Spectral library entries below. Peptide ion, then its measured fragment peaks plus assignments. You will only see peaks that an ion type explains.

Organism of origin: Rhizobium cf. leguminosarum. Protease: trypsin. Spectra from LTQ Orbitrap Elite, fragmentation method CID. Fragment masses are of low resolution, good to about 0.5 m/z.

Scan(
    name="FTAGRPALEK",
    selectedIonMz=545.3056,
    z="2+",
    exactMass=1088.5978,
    MZ=np.array([220.91, 248.92, 421.10, 471.66, 533.16, 536.24, 557.22, 770.36, 814.35, 815.28, 823.42, 841.37, 842.38, 943.37, 944.37]),
    ab=np.array([15, 15, 35, 34, 19, 100, 21, 23, 42, 16, 17, 62, 18, 75, 27]),
    assignment=["a2", "b2", "y8(2+)", "y9(2+)", "b5", "precursor-H2O(2+)", "y5", "y7", "b8", "b8 iso1", "y8-H2O", "y8", "y8 iso1", "b9", "b9 iso1"]
)
Confidence: near certain

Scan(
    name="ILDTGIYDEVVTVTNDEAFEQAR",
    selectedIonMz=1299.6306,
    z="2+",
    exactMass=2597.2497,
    MZ=np.array([650.22, 721.12, 850.20, 965.20, 1020.32, 1079.36, 1080.37, 1101.46, 1119.29, 1180.38, 1181.36, 1200.44, 1218.43, 1219.45, 1279.47, 1280.47, 1380.46, 1381.53, 1400.55, 1401.56, 1418.56, 1419.60, 1479.57, 1578.53, 1579.57, 1707.74, 1822.74, 1985.75, 1986.68]),
    ab=np.array([6, 7, 5, 9, 8, 19, 6, 7, 6, 100, 47, 7, 26, 8, 23, 19, 68, 41, 16, 13, 16, 5, 33, 7, 8, 8, 6, 8, 6]),
    assignment=["y5", "y6", "y7", "y8", "b9", "y9", "y9 iso1", "b10-H2O", "b10", "y10", "y10 iso1", "b11-H2O", "b11", "b11 iso1", "y11", "y11 iso1", "y12", "y12 iso1", "b13-H2O", "b13-H2O iso1", "b13", "b13 iso1", "y13", "y14", "y14 iso1", "y15", "y16", "y17", "y17 iso1"]
)
Confidence: near certain

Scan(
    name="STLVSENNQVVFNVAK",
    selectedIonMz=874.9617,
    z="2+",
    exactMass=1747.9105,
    MZ=np.array([283.94, 401.02, 431.15, 578.19, 579.09, 677.28, 678.28, 724.32, 776.37, 777.32, 780.87, 904.35, 973.31, 1018.44, 1055.38, 1072.39, 1132.53, 1133.50, 1153.46, 1154.55, 1171.52, 1172.48, 1261.53, 1262.54, 1318.56, 1319.61, 1331.56, 1348.56, 1349.54, 1432.49, 1514.67, 1531.65, 1532.73]),
    ab=np.array([16, 16, 38, 99, 18, 61, 22, 22, 26, 12, 18, 14, 12, 17, 20, 23, 51, 29, 12, 21, 42, 25, 30, 12, 30, 13, 22, 100, 54, 11, 18, 26, 24]),
    assignment=["b3-H2O", "b4", "y4", "y5", "y5 iso1", "y6", "y6 iso1", "y13(2+)", "y7", "y7 iso1", "y14(2+)", "y8", "b9", "y9", "b10-NH3", "b10", "y10", "y10 iso1", "b11-H2O", "b11-NH3", "b11", "b11 iso1", "y11", "y11 iso1", "b12", "b12 iso1", "y12-NH3", "y12", "y12 iso1", "b13", "b14-NH3", "b14", "b14 iso1"]
)
Confidence: near certain